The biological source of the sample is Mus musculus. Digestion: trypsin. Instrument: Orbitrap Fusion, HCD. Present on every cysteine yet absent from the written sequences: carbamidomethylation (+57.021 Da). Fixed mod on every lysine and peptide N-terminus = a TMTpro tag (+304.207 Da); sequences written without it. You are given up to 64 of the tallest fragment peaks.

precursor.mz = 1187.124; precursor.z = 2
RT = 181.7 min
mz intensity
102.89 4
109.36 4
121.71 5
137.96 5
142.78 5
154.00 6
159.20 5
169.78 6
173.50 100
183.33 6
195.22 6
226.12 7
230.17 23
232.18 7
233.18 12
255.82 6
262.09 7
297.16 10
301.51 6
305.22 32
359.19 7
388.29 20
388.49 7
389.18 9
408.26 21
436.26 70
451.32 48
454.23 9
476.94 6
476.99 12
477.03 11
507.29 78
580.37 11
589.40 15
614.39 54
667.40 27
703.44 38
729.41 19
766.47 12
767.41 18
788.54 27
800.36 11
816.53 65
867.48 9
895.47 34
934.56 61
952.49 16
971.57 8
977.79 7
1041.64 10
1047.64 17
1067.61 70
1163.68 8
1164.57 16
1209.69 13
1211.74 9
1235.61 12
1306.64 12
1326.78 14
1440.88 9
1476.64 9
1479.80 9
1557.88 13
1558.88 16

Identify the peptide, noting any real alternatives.
MAPYQGPDAAPGALDYK - near certain

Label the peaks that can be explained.
internal-APG: 226.12
internal-AAPG: 297.16
cleaved tag: 305.22
internal-PYQ: 389.18
a1: 408.26
b1: 436.26
y1: 451.32
internal-PGALD: 454.23
b2: 507.29
y2: 614.39
y3: 729.41
b4: 767.41
a5: 867.48
b5: 895.47
b6: 952.49
y7: 1067.61
b8: 1164.57
y9: 1209.69
b9: 1235.61
b10: 1306.64